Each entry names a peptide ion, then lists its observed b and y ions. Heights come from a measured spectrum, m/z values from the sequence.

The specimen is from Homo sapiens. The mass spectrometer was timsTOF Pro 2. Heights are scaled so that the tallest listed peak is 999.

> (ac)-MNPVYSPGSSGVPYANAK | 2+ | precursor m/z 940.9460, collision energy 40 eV
332.193 : 307 = y3 / 385.154 : 416 = b3 / 403.230 : 267 = y4 / 484.222 : 614 = b4 /
647.286 : 421 = b5 / 663.346 : 999 = y6 / 734.318 : 289 = b6 / 762.414 : 210 = y7 /
819.436 : 280 = y8 / 975.424 : 294 = b9 / 1050.521 : 114 = y11 / 1147.574 : 162 = y12 /
1234.606 : 324 = y13 / 1397.670 : 39 = y14

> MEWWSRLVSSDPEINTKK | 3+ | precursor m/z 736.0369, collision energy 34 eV
261.090 : 455 = b2 / 275.208 : 48 = y2 / 376.255 : 104 = y3 / 415.243 : 817 = y7++ /
438.695 : 201 = b6++ / 447.170 : 384 = b3 / 472.756 : 93 = y8++ / 490.298 : 67 = y4 /
495.237 : 233 = b7++ / 516.272 : 140 = y9++ / 544.771 : 257 = b8++ / 559.788 : 326 = y10++ /
588.287 : 234 = b9++ / 603.382 : 184 = y5 / 609.322 : 132 = y11++ / 633.249 : 146 = b4 /
665.864 : 109 = y12++ / 689.316 : 238 = b11++ / 720.281 : 57 = b5 / 732.425 : 267 = y6 /
737.843 : 141 = b12++ / 743.915 : 156 = y13++ / 787.431 : 315 = y14++ / 829.478 : 588 = y7 /
858.906 : 93 = b14++ / 876.382 : 201 = b6 / 880.471 : 999 = y15++ / 915.928 : 117 = b15++ /
944.505 : 101 = y8 / 973.510 : 844 = y16++ / 989.466 : 219 = b7 / 1031.537 : 97 = y9 /
1038.031 : 427 = y17++ / 1088.535 : 141 = b8 / 1118.569 : 156 = y10 / 1175.567 : 120 = b9 /
1217.637 : 52 = y11 / 1262.599 : 150 = b10 / 1330.721 : 55 = y12 / 1377.626 : 63 = b11

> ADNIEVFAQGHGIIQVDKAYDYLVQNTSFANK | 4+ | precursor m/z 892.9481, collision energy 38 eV
261.156 : 328 = y2 / 301.114 : 999 = b3 / 332.193 : 448 = y3 / 414.198 : 353 = b4 /
479.261 : 321 = y4 / 504.759 : 520 = y9++ / 543.241 : 243 = b5 / 566.293 : 300 = y5 /
642.309 : 347 = b6 / 667.341 : 167 = y6 / 733.375 : 230 = b14++ / 781.384 : 356 = y7 /
789.378 : 328 = b7 / 817.396 : 473 = y14++ / 860.415 : 173 = b8 / 909.442 : 366 = y8 /
938.957 : 233 = y16++ / 968.500 : 545 = b18++ / 1008.511 : 202 = y9 / 1052.521 : 561 = y18++ /
1109.063 : 227 = y19++ / 1121.595 : 173 = y10 / 1182.554 : 107 = b11 / 1194.116 : 145 = y21++ /
1224.595 : 255 = b22++ / 1281.137 : 369 = b23++ / 1284.658 : 151 = y11 / 1330.671 : 28 = b24++ /
1352.659 : 227 = b13 / 1394.701 : 274 = b25++ / 1399.685 : 350 = y12 / 1465.743 : 236 = b14

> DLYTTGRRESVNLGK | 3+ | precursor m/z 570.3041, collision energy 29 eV
317.218 : 382 = y3 / 482.254 : 441 = b8++ / 546.775 : 390 = b9++ / 608.841 : 495 = y11++ /
617.362 : 470 = y6 / 639.826 : 420 = b11++ / 659.365 : 449 = y12++ / 696.847 : 999 = b12++ /
740.897 : 504 = y13++ / 746.404 : 256 = y7 / 753.389 : 583 = b13++ / 781.900 : 554 = b14++ /
797.439 : 416 = y14++

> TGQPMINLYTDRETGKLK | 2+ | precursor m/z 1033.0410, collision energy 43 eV
287.135 : 999 = b3 / 515.228 : 668 = b5 / 546.361 : 316 = y5 / 742.355 : 554 = b7 /
1018.503 : 503 = b9 / 1047.579 : 194 = y9 / 1210.643 : 733 = y10 / 1437.770 : 762 = y12

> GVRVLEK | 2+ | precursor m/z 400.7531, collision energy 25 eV
276.155 : 269 = y2 / 313.198 : 265 = b3 / 389.239 : 189 = y3 / 412.267 : 290 = b4 /
488.308 : 173 = y4 / 525.351 : 659 = b5 / 644.409 : 287 = y5 / 654.393 : 999 = b6 /
743.477 : 180 = y6